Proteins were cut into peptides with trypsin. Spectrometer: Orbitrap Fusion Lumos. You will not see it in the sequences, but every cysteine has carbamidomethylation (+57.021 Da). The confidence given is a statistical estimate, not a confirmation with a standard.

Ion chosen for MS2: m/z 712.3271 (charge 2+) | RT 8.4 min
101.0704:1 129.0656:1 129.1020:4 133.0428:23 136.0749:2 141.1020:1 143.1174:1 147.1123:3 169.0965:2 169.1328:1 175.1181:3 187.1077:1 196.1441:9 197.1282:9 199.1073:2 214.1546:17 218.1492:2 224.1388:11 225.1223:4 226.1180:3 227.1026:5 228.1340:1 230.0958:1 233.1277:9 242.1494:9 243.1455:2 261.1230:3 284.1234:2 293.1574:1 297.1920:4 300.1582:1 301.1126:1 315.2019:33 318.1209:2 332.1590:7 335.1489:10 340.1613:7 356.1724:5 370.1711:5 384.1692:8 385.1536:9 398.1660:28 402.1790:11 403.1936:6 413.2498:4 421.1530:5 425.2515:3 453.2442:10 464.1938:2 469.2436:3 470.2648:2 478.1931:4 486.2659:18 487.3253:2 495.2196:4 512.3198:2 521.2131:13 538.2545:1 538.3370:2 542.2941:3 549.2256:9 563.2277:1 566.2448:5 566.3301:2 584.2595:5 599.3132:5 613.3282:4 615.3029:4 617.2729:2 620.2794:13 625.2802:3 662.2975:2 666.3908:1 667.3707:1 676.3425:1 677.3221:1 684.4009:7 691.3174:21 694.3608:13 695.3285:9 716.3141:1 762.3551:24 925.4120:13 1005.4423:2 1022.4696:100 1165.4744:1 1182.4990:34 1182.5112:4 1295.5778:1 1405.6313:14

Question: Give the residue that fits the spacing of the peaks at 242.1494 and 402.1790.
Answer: The step is 160.0296; cysteine (C) with carbamidomethylation has residue mass 160.0306 and matches it.

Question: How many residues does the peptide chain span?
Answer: Length: 12 residues.

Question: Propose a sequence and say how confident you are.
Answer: QLCPYAAVGECR 0.99

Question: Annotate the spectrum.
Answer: 101.0704 = a1; 133.0428 = Imm-C(cam); 136.0749 = Imm-Y; 175.1181 = y1; 214.1546 = a2; 224.1388 = b2-18; 225.1223 = b2-17; 228.1340 = int AVG; 233.1277 = int PY-28; 242.1494 = b2; 261.1230 = int PY; 318.1209 = y2-17; 332.1590 = int PYA; 335.1489 = y2; 384.1692 = b3-18; 385.1536 = b3-17; 402.1790 = b3; 403.1936 = int PYAA; 421.1530 = int CPY; 464.1938 = y3; 521.2131 = y4; 620.2794 = y5; 662.2975 = b5; 691.3174 = y6; 762.3551 = y7; 925.4120 = y8; 1005.4423 = y9-17; 1022.4696 = y9; 1165.4744 = y10-17; 1182.4990 = y10; 1295.5778 = y11

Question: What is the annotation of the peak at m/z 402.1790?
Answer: The peak at m/z 402.1790 comes from b3, that is, the first 3 residues (QLC), charge 1+.

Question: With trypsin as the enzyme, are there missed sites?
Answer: None.

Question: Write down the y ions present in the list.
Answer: y1, y2, y3, y4, y5, y6, y7, y8, y9, y10 and y11.